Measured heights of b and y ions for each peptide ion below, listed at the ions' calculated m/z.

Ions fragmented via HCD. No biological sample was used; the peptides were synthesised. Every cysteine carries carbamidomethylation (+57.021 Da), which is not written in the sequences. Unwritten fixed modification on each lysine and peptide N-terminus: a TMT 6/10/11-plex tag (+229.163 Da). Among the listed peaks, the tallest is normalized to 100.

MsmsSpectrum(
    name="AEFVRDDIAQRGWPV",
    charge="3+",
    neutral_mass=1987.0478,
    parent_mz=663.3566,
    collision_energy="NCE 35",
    Mz=np.array([118.09,215.14,301.21,416.75,430.25,474.26,531.77,577.32,614.34,623.84,676.39,687.86,779.91,813.44,844.43,926.52,1041.55,1156.57]),
    i=np.array([4,79,10,8,14,20,100,22,19,14,11,12,12,20,7,38,9,7]),
    label=["y1","y2","b1","b5^2","b2","b6^2","b7^2","b3","y5","b9^2","b4","b10^2","y13^2","y7","y14^2","y8","y9","y10"]
)

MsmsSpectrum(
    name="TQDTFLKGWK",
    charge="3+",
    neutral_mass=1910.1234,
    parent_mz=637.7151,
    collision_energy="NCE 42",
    Mz=np.array([331.22,376.28,459.28,488.82,545.36,562.36,574.30,618.90,619.38,646.88,669.42,675.35,726.93,768.43,790.96,822.42,935.50,976.63,1089.72]),
    i=np.array([64,99,26,20,15,28,100,11,95,16,36,35,8,4,9,34,21,11,3]),
    label=["b1","y1","b2","y4^2","y5^2","y2","b3","y6^2","y3","b7^2","y7^2","b4","y8^2","b9^2","y9^2","b5","b6","y4","y5"]
)

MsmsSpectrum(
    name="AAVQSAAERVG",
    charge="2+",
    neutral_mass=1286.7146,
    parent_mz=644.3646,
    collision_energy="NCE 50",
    Mz=np.array([175.11,301.21,331.21,372.24,460.25,471.31,531.29,599.37,602.33,686.40,689.36,757.44,817.42,828.48,916.48,957.52,987.52]),
    i=np.array([8,78,34,100,4,64,4,31,5,19,5,9,3,4,2,2,2]),
    label=["y2","b1","y3","b2","y4","b3","y5","b4","y6","b5","y7","b6","y8","b7","y9","b8","y10"]
)

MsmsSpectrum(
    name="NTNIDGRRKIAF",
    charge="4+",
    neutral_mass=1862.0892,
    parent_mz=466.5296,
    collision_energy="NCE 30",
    Mz=np.array([166.09,237.12,344.21,359.57,397.91,432.29,445.26,507.30,538.85,559.30,566.68,596.36,672.39,787.41]),
    i=np.array([8,1,4,100,2,2,17,1,3,11,1,3,2,26]),
    label=["y1","y2","b1","y7^3","y8^3","y5^2","b2","y11^3","y7^2","b3","b11^3","y8^2","b4","b5"]
)

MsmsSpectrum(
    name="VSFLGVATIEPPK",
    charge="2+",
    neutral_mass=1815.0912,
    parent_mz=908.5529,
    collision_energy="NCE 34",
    Mz=np.array([329.24,376.28,416.27,473.33,563.34,570.38,676.42,699.42,733.44,812.51,832.51,903.55,913.56,984.59,1004.60,1117.68,1140.68,1246.72,1253.77,1487.87]),
    i=np.array([17,28,11,12,15,100,16,13,14,4,15,11,7,7,7,3,4,15,1,1]),
    label=["b1","y1","b2","y2","b3","y3","b4","y4","b5","y5","b6","b7","y6","y7","b8","b9","y9","b10","y10","y12"]
)

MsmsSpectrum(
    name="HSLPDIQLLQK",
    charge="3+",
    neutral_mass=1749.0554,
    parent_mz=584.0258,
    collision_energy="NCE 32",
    Mz=np.array([252.67,284.18,309.21,332.70,365.75,367.23,376.28,390.22,446.76,486.33,504.33,510.79,567.35,592.37,617.42,730.50,779.42,858.56,892.51,1020.57,1133.65,1246.74]),
    i=np.array([4,3,5,1,1,5,45,50,27,7,100,86,78,1,71,36,43,8,31,19,5,1]),
    label=["y2^2","b3^2","y3^2","b4^2","y4^2","b1","y1","b5^2","b6^2","y6^2","y2","b7^2","b3","y8^2","y3","y4","b5","y5","b6","b7","b8","b9"]
)

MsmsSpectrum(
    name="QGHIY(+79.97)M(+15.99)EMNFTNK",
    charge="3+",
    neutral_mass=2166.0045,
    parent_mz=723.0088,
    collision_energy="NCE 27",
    Mz=np.array([120.08,276.66,296.19,333.20,358.23,369.72,376.28,415.25,426.74,454.72,490.32,492.26,528.23,552.31,591.37,592.75,630.30,658.27,665.39,715.30,738.43,788.83,839.35,852.48,908.42,983.52,1112.56,1184.50,1315.54]),
    i=np.array([3,10,1,6,2,2,27,2,3,39,42,2,25,22,77,100,2,32,16,77,41,24,3,37,6,9,3,3,3]),
    label=["immonium F","b3^2","y3^2","b4^2","b1","y4^2","y1","b2","y5^2","b5^2","y2","y6^2","b6^2","b3","y3","b7^2","y8^2","b8^2","b4","b9^2","y4","b10^2","b11^2","y5","b5","y6","y7","b7","b8"]
)

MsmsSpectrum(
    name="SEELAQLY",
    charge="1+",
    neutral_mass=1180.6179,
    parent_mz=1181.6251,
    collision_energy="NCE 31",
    Mz=np.array([182.08,317.20,446.24,575.29,688.37,759.41,887.47,1000.55]),
    i=np.array([1,7,18,78,76,82,100,32]),
    label=["y1","b1","b2","b3","b4","b5","b6","b7"]
)

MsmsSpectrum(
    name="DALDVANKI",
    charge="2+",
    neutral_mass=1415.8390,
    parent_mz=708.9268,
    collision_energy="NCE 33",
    Mz=np.array([345.20,416.23,489.36,501.31,529.32,603.40,643.38,644.35,674.44,743.41,773.51,814.45,888.54,928.49,1001.62,1072.66]),
    i=np.array([67,50,16,6,20,29,19,100,34,18,40,15,24,13,12,11]),
    label=["b1","b2","y2","y7^2","b3","y3","b8^2","b4","y4","b5","y5","b6","y6","b7","y7","y8"]
)

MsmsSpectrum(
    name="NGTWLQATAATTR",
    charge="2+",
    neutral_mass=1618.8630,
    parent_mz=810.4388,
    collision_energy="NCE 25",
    Mz=np.array([175.12,276.17,344.21,377.21,401.23,448.25,502.28,519.29,620.34,688.36,691.37,819.43,929.50,932.52,1000.54,1101.59,1118.60,1172.63,1219.64,1243.66,1276.66,1344.71,1445.76]),
    i=np.array([83,18,100,21,54,18,86,25,28,77,54,75,60,66,44,32,71,31,22,35,69,15,19]),
    label=["y1","y2","b1","y3","b2","y4","b3","y5","y6","b4","y7","y8","b6","y9","b7","b8","y10","b9","y11","b10","y12","b11","b12"]
)

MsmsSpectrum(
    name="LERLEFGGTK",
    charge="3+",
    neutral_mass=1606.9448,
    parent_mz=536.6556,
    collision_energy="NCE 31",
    Mz=np.array([239.17,314.70,343.25,369.72,371.24,376.28,435.77,472.30,477.32,509.30,534.34,537.81,566.32,568.83,591.37,616.85,633.36,738.43,867.48,870.52,980.56]),
    i=np.array([2,31,14,8,8,36,78,20,21,15,39,19,8,23,100,8,16,70,11,5,14]),
    label=["y2^2","b3^2","b1","y5^2","b4^2","y1","b5^2","b2","y2","b6^2","y3","b7^2","b8^2","y8^2","y4","b9^2","y9^2","y5","y6","b5","y7"]
)